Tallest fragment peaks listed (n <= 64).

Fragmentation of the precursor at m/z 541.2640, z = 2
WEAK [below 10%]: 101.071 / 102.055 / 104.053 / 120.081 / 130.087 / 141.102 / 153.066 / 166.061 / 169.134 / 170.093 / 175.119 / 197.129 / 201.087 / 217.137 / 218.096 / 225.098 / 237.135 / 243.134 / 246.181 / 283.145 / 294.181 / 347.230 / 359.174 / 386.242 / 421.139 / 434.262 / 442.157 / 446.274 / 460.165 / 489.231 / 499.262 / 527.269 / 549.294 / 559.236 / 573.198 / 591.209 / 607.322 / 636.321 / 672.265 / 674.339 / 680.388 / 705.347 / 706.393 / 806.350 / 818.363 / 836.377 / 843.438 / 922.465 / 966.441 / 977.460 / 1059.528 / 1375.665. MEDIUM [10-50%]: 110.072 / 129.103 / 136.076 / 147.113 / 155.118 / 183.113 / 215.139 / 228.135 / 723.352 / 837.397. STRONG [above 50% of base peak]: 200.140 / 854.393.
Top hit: NIMSSDSTVK, probability 99%
Elemental formula: C43H76N12O18S
Calculated monoisotopic mass: 1080.5121 Da
Precursor mass error: +1.2 ppm
Matched intensity: 56%
Backbone bonds with an ion: 8 of 9
Protein: Uncharacterized protein (Tb08.4A8.650, Q57UV8)
Order not shown by the fragments: N1-I2
Assignments:
y1 147.113
y2 246.181
y3 347.230
y4 434.262
y5 549.294
y6 636.321
y7 723.352
y8 854.393
b2 228.135
b3 359.174
y1-H2O 129.103
y1-NH3 130.087
y7-H2O 705.347
y8-H2O 836.377
a2 200.140
MSSD internal 421.139
imm. M 104.053

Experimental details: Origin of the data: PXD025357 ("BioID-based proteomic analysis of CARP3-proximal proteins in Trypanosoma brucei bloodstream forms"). The sample was obtained from Trypanosoma brucei. Sample conditions: material: cells; time: bloodstream form. Enzymatic digestion was performed using trypsin. Instrument for these spectra: Q Exactive. Note that fragments of known charge are reported as if singly charged.